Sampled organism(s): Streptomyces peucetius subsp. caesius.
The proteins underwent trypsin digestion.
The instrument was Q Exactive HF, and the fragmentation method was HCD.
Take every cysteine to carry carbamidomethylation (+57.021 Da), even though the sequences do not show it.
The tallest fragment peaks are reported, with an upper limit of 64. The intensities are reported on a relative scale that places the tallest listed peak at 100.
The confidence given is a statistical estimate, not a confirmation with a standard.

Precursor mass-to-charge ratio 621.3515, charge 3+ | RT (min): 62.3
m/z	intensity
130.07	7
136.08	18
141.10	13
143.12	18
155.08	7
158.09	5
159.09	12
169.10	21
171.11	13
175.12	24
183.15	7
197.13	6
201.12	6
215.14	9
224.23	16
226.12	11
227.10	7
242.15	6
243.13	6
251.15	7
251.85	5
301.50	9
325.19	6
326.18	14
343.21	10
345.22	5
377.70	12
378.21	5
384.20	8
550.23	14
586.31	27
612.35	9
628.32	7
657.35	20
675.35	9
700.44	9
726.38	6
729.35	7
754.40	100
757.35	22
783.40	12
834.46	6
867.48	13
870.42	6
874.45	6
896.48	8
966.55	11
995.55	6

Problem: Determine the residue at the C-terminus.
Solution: The residue is arginine (R).

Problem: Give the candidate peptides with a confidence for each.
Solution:
* GLVDAGAQALVIPAGWPAR - 99%

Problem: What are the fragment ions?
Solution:
141.10	int PA-CO
143.12	a2+
158.09	y1-NH3+
159.09	Imm-W
169.10	int PA
171.11	b2+
175.12	y1+
226.12	int PAG
326.18	y3-NH3+
343.21	y3+
377.70	y7++
586.31	y5+
657.35	y6+
754.40	y7+
783.40	b9+
867.48	y8+
896.48	b10+
966.55	y9+
995.55	b11+

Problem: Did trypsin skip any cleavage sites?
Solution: No missed cleavages.

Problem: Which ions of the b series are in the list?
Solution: b2, b9, b10 and b11.

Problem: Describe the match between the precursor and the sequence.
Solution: With a calculated m/z of 621.3476, the error comes to +6.3 ppm.